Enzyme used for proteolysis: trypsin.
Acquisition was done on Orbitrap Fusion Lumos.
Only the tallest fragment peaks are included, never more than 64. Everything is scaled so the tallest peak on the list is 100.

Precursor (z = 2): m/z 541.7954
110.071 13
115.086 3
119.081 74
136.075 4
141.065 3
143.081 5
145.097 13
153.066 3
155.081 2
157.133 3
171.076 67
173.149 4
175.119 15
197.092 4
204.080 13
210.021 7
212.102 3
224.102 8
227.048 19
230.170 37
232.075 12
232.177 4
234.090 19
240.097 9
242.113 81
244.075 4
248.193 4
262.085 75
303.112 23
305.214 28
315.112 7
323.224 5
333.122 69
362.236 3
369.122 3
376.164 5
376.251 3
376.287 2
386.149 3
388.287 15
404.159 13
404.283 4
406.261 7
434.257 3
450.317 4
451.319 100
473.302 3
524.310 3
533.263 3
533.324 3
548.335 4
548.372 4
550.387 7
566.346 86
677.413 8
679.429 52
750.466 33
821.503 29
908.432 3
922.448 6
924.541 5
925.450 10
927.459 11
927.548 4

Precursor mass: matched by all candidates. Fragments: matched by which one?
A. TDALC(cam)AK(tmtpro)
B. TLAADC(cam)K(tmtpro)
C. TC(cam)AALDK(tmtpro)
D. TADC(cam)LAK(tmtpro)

Candidate C, TC(cam)AALDK(tmtpro).

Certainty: very high
Ion assignments:
| m/z | ion |
|---|---|
| 451.32 | y1 |
| 566.35 | y2 |
| 679.43 | y3 |
| 750.47 | y4 |
| 821.50 | y5 |
| 262.09 | b2 |
| 333.12 | b3 |
| 404.16 | b4 |
| 548.34 | y2-H2O |
| 244.08 | b2-H2O |
| 315.11 | b3-H2O |
| 386.15 | b4-H2O |
| 234.09 | a2 |
| 376.16 | a4 |
| 115.09 | internal AA-CO |
| 143.08 | internal AA |
| 204.08 | internal C(cam)A-CO |
| 232.08 | internal C(cam)A |
| 303.11 | internal C(cam)AA |
| 305.21 | intact tag |